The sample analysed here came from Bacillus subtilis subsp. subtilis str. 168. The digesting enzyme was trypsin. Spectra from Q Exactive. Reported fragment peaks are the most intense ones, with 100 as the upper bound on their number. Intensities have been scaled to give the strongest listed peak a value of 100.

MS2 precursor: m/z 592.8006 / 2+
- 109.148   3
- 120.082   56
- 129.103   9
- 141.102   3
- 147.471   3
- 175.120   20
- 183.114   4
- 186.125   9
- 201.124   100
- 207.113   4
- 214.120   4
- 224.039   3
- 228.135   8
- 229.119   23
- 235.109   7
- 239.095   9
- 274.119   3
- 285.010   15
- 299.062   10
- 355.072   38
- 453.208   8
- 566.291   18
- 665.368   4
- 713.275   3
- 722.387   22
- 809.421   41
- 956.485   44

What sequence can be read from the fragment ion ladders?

Taking the precursor at m/z 592.8006 with its charge of 2+, we get a neutral mass of 1183.587 Da.

y series from the C-terminal end, starting value H2O + H+ (19.018):
y1 175.120: +156.102 = R
y3 453.208: +278.088 = possibly D + Y, or M + M(+15.99)
y4 566.291: +113.083 = L/I
y5 665.368: +99.077 = V
y6 722.387: +57.019 = G
y7 809.421: +87.034 = S
y8 956.485: +147.064 = F
Last y ion to MH+: 228.11 = possibly D + L/I, or E + V, or M + P

Sequence with mass gaps: [gap 228.11]FSGVL[gap 278.088]R. Any L could be I.

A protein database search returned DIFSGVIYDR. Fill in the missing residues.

Gap 228.11 -> DI (228.111)
Gap 278.088 -> YD (278.090)
Whole peptide: calculated 1183.587 Da, measured 1183.587.

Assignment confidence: very strong
Peak labels: 120.082 = Imm-F, 175.120 = y1, 201.124 = a2, 207.113 = internal FS-CO, 229.119 = b2, 235.109 = internal FS, 453.208 = y3, 566.291 = y4, 665.368 = y5, 722.387 = y6, 809.421 = y7, 956.485 = y8